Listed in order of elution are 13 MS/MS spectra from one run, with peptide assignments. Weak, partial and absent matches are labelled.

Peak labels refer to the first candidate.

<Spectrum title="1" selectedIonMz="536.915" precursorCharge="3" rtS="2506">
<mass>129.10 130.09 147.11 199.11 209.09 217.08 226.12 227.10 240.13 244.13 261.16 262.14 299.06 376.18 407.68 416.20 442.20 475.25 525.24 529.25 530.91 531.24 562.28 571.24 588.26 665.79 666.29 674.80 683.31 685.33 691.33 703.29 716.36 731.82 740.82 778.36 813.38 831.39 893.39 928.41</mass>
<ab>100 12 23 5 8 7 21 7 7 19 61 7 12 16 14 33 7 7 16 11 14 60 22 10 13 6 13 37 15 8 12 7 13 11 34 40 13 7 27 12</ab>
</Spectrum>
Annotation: 129.10 (y1-H2O), 130.09 (y1-NH3), 147.11 (y1), 217.08 (DT internal), 226.12 (b2-H2O), 227.10 (b2-NH3), 244.13 (b2), 261.16 (y2), 376.18 (y3), 407.68 (b7-NH3++), 416.20 (b7++), 442.20 (b4-NH3), 475.25 (y4), 530.91 (prec-H2O+++), 531.24 (prec-NH3+++), 562.28 (y5), 571.24 (b5-NH3), 588.26 (b5), 665.79 (b12-H2O++), 666.29 (b12-NH3++), 674.80 (b12++), 683.31 (y12++), 691.33 (y6), 716.36 (b6), 731.82 (b13++), 740.82 (y13++), 778.36 (y7), 813.38 (b7-H2O), 831.39 (b7), 893.39 (y8)
Peptide call: KDTNEKN(+0.98)SESVDNK
Certainty: firm, 99%
Matched intensity: 88%
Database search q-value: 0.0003
Residues the ladder does not order: T3-E5

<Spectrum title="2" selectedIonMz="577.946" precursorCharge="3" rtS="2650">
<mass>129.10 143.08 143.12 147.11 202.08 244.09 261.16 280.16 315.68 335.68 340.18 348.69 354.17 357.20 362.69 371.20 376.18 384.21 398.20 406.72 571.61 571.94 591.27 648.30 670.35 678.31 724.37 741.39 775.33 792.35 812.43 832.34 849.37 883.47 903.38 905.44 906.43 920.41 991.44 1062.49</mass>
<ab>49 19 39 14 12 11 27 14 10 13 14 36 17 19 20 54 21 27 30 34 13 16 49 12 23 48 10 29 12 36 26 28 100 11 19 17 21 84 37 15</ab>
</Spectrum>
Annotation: 129.10 (y1-H2O), 143.08 (AA internal), 147.11 (y1), 202.08 (NS internal), 244.09 (DQ internal), 261.16 (y2), 335.68 (b5++), 362.69 (b6-NH3++), 371.20 (b6++), 376.18 (y3), 398.20 (b7-NH3++), 406.72 (b7++), 571.94 (prec-H2O+++), 591.27 (y5), 670.35 (b5), 678.31 (y6), 741.39 (b6), 775.33 (y7-NH3), 792.35 (y7), 812.43 (b7), 832.34 (y8-NH3), 849.37 (y8), 883.47 (b8), 903.38 (y9-NH3), 920.41 (y9), 991.44 (y10), 1062.49 (y11)
Peptide call: LK(+57.02)DQQAAAGNSSQDNK
Certainty: tentative, 40%
Runners-up: LKD(+57.02)QQAAAGNSSQDNK (speculative, 20%); (+57.02)-LKDQQAAAGNSSQDNK (speculative, 5%); other (speculative, 35%)
Localization is not certain.

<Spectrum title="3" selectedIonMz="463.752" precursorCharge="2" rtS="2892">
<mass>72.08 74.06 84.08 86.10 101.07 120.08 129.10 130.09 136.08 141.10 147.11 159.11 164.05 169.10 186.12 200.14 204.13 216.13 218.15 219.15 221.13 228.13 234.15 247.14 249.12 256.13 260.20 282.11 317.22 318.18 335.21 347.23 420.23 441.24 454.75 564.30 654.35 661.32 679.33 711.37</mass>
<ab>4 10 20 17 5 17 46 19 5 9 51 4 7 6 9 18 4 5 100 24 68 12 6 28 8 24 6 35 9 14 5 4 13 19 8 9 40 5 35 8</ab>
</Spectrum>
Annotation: none made
Peptide call: unassigned

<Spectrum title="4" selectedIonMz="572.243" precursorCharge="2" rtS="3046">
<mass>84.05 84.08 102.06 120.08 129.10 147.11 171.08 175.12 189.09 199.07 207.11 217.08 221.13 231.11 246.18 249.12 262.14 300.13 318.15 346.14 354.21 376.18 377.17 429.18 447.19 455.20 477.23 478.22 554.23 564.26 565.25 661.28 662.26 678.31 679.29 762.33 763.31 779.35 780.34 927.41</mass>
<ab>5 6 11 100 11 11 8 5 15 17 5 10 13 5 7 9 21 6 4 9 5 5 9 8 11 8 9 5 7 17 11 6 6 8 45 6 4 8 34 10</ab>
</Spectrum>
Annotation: 84.05 (imm E-H2O), 84.08 (imm K-NH3), 102.06 (a1), 120.08 (imm F), 129.10 (y1-H2O), 147.11 (y1), 189.09 (a2), 199.07 (b2-H2O), 217.08 (b2), 221.13 (FT-CO internal), 231.11 (FT-H2O internal), 249.12 (FT internal), 262.14 (y2), 346.14 (b3-H2O), 376.18 (y3), 447.19 (b4-H2O), 455.20 (y8-H2O++), 477.23 (y4), 564.26 (y5), 661.28 (y6-H2O), 662.26 (y6-NH3), 679.29 (y6), 762.33 (y7-H2O), 763.31 (y7-NH3), 780.34 (y7), 927.41 (y8)
Peptide call: ESFTN(+0.98)STNDK
Certainty: tentative, 55%
Runners-up: ESFTNSTN(+0.98)DK (tentative, 40%)
Localization is not certain.

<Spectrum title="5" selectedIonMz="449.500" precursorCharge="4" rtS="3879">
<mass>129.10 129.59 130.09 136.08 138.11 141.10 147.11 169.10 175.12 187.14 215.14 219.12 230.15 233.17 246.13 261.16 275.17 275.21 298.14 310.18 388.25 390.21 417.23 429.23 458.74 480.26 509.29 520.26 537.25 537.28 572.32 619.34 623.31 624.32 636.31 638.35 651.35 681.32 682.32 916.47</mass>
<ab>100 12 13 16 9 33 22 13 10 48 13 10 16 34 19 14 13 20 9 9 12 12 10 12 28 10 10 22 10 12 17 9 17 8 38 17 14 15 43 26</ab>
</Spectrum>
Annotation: 129.10 (y1-H2O), 129.59 (y2-NH3++), 130.09 (y1-NH3), 138.11 (y2++), 147.11 (y1), 275.21 (y2), 298.14 (PAE internal), 310.18 (y5++), 390.21 (b3), 458.74 (y8++), 509.29 (a4), 520.26 (b4-NH3), 537.28 (b4), 619.34 (y5), 916.47 (y8)
Peptide call: (+57.02)-KFGFITKPAETQDKK
Certainty: speculative, 25%
Runners-up: K(+57.02)FGFITKPAETQDKK (speculative, 10%); other (fair, 65%)
Localization is not certain.

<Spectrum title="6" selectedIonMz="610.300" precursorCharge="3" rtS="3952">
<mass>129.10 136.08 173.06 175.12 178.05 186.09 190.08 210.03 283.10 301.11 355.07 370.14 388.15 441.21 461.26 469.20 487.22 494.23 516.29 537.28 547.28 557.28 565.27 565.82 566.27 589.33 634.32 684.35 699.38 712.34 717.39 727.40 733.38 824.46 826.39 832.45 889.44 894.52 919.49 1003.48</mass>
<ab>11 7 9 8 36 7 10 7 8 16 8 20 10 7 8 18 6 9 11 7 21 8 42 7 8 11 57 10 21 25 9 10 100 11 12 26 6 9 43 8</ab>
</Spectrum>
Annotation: 129.10 (y1-H2O), 136.08 (imm Y), 301.11 (GN(+0.98)GA internal), 494.23 (b4), 537.28 (a5), 565.27 (b5), 589.33 (y5), 684.35 (a6), 699.38 (y7-H2O), 712.34 (b6), 717.39 (y7), 826.39 (b7), 889.44 (y9), 1003.48 (y10)
Peptide call: RSSYAFNNGN(+0.98)GATNLNK
Certainty: tentative, 60%
Runners-up: RSSYAFNNGNGATNLNK isolated at M+1 (speculative, 25%); other (speculative, 15%)
Deamidation and a 13C precursor both add about 1 Da.

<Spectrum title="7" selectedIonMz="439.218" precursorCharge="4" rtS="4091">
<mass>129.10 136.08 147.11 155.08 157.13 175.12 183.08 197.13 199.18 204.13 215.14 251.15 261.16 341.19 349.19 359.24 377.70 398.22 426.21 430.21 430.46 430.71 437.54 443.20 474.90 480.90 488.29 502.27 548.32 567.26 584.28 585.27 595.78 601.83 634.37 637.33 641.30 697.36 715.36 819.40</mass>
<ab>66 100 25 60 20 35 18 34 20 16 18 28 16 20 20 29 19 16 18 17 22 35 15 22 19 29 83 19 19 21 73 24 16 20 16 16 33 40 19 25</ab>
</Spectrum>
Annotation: none made
Peptide call: unidentified

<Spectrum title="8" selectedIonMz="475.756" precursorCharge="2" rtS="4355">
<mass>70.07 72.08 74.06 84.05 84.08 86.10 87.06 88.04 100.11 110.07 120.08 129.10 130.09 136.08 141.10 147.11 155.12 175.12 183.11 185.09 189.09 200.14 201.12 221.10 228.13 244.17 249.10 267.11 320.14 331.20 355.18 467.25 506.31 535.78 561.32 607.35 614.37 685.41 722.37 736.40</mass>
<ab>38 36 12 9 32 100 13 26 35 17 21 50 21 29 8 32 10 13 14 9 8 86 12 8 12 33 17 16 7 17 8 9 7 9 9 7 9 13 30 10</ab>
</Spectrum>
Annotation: 70.07 (imm P), 84.08 (imm K-NH3), 86.10 (imm L/I), 87.06 (a1), 88.04 (imm D), 129.10 (y1-H2O), 130.09 (y1-NH3), 136.08 (imm Y), 147.11 (y1), 183.11 (LS-H2O internal), 185.09 (SP internal), 200.14 (a2), 201.12 (LS internal), 228.13 (b2), 244.17 (y2), 331.20 (y3), 607.35 (y5), 722.37 (y6)
Peptide call: NIDYLSPK isolated at M+1
Certainty: firm, 99%
Matched intensity: 66%
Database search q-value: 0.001
Residues the ladder does not order: N1-I2, Y4-L5

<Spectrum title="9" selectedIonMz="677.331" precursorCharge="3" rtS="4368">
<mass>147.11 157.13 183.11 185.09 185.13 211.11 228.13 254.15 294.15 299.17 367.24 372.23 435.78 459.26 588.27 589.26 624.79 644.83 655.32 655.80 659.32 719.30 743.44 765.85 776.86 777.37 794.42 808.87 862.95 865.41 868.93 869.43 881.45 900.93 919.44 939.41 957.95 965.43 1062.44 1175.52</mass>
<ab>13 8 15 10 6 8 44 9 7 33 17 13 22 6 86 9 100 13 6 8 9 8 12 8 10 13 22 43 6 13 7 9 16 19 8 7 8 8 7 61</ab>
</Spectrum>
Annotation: 147.11 (y1), 211.11 (b2-NH3), 228.13 (b2), 299.17 (b3), 372.23 (y3), 459.26 (y4), 655.32 (y12-H2O++), 776.86 (y15-CH4SO++), 777.37 (y15-CH4SO++ 13C), 794.42 (y7), 808.87 (y15++), 865.41 (y16++), 868.93 (y17-CH4SO++), 869.43 (y17-CH4SO++ 13C), 881.45 (y8), 900.93 (y17++), 957.95 (y18++)
Peptide call: LNALSSDADM(+15.99)LSPTHSPQK isolated at M+2
Certainty: firm, 99%
Matched intensity: 39%
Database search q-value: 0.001
Residues the ladder does not order: S5-L11, P13-H15, P17-Q18

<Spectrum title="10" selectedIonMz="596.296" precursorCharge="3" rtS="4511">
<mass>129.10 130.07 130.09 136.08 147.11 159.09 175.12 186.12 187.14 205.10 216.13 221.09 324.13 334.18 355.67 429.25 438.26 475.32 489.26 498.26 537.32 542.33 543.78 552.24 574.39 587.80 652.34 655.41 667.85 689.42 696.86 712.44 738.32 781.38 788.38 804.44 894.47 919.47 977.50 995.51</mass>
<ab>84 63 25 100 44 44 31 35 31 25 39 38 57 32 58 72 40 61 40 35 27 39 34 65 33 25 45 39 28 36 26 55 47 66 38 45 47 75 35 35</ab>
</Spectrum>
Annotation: 129.10 (y1-H2O), 130.09 (y1-NH3), 147.11 (y1), 159.09 (imm W), 324.13 (b3), 475.32 (y4), 552.24 (b5), 574.39 (y5), 689.42 (y6), 738.32 (b6), 804.44 (y7), 919.47 (y8)
Peptide call: GEHIDWQDDDVSKIK isolated at M+2
Certainty: good, 90%
Matched intensity: 34%
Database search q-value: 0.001
Residues the ladder does not order: G1-H3, I4-D5, S12-I14

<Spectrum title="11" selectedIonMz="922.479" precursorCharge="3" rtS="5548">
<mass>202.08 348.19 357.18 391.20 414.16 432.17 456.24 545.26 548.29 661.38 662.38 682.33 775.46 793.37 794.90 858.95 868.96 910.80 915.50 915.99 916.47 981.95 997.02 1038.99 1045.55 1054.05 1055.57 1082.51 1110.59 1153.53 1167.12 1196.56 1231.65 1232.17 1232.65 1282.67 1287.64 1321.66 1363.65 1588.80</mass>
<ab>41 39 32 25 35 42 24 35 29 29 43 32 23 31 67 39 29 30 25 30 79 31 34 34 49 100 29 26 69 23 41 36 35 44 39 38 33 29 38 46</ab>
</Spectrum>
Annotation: 202.08 (b2), 348.19 (y3), 357.18 (ENI internal), 391.20 (LNY internal), 414.16 (b4-H2O), 432.17 (b4), 545.26 (b5), 682.33 (y12++), 794.90 (y14++), 858.95 (y15++), 915.50 (y16++), 916.47 (prec-NH3+++), 997.02 (y17++), 1054.05 (y18++), 1110.59 (y19++), 1153.53 (y10), 1167.12 (y20++), 1231.65 (y21++), 1363.65 (y12), 1588.80 (y14)
Peptide call: NSTELLNYLKPKPLNDGYENISNK isolated at M+1
Certainty: firm, 99%
Matched intensity: 57%
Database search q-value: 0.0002
Residues the ladder does not order: N1-S2, P11-K12, P13-L14, N15-I21, S22-K24

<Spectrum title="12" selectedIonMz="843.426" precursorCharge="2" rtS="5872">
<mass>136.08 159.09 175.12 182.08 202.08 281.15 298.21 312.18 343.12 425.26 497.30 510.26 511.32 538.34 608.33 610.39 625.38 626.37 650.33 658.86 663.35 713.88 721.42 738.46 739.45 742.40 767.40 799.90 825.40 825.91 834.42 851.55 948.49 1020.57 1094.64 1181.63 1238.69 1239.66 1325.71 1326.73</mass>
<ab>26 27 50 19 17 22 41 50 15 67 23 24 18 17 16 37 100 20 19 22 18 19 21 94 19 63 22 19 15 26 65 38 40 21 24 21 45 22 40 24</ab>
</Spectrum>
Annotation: 175.12 (y1), 202.08 (SN internal), 312.18 (y2), 343.12 (b4-H2O), 425.26 (y3), 538.34 (y4), 625.38 (y5), 663.35 (y12++), 713.88 (y13++), 738.46 (y6), 742.40 (y14++), 799.90 (y15++), 834.42 (prec-H2O++), 851.55 (y7), 1094.64 (y9), 1238.69 (y11), 1325.71 (y12)
Peptide call: SN(+0.98)GTSGSNELLSILHR
Certainty: firm, 98%
Matched intensity: 58%
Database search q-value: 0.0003
Residues the ladder does not order: G6-S7, N8-E9

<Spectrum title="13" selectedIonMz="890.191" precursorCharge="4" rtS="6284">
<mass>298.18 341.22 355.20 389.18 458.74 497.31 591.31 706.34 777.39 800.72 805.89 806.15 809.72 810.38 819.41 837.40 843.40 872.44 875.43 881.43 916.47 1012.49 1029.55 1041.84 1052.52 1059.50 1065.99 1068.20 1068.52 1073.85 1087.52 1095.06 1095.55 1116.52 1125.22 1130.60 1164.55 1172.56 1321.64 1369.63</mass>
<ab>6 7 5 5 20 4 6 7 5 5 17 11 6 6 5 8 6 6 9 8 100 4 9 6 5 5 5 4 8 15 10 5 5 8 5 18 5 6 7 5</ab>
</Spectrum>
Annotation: 298.18 (b3), 341.22 (LGGI internal), 355.20 (b4), 458.74 (y8++), 591.31 (y5), 706.34 (y6), 819.41 (y7), 916.47 (y8), 1029.55 (y9), 1095.06 (y18++), 1130.60 (y10)
Peptide call: SPLGGIFSDIEHNHC(+57.02)VEKEYITIPLDSSEIR isolated at M+2
Certainty: tentative, 55%
Runners-up: SPLGGIFSDIEHN(+0.98)HC(+57.02)VEKEYITIPLDSSEIR isolated at M+1 (speculative, 30%)
Deamidation and a 13C precursor both add about 1 Da.

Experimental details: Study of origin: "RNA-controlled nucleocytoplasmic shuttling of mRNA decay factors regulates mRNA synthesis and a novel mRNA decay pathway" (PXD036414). The specimen is from Saccharomyces cerevisiae. Sample conditions: treatment: anti-FLAG pull-down (bait Xrn1-FLAG); extract: SDS-PAGE in-gel tryptic digest. Proteolysis: trypsin. The fragmentation method was HCD, and the measurements were made on Q Exactive.